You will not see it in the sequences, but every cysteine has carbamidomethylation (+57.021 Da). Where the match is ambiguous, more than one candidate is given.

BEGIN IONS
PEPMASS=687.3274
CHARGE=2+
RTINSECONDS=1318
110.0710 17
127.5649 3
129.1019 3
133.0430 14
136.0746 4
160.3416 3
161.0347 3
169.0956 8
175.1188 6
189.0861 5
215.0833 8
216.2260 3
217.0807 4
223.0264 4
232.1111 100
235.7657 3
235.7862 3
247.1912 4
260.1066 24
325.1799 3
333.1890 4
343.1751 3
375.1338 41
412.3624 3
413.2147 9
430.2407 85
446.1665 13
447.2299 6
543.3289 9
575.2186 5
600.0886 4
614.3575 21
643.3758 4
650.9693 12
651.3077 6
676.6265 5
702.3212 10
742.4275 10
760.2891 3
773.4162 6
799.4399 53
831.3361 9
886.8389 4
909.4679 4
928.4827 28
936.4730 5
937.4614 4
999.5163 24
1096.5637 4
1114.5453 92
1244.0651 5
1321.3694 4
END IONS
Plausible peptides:
1) CVDAEGQAIPGTR [firm]
Modified residues: only the fixed ones; Share of listed intensity explained: 77%; Cleavages seen: 10 of 12; Protein match: Thyroglobulin (TG, P01266); Protein positions: 705-717
Labelled peaks: 133.04 a1, 175.12 y1, 232.11 a2, 260.11 b2, 333.19 y3, 375.13 b3, 413.21 y4-NH3, 430.24 y4, 446.17 b4, 543.33 y5, 575.22 b5, 614.36 y6, 742.43 y7, 760.29 b7, 799.44 y8, 831.34 b8, 928.48 y9, 999.52 y10, 1114.55 y11

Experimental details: This one is from Homo sapiens. Fragmentation was done with HCD.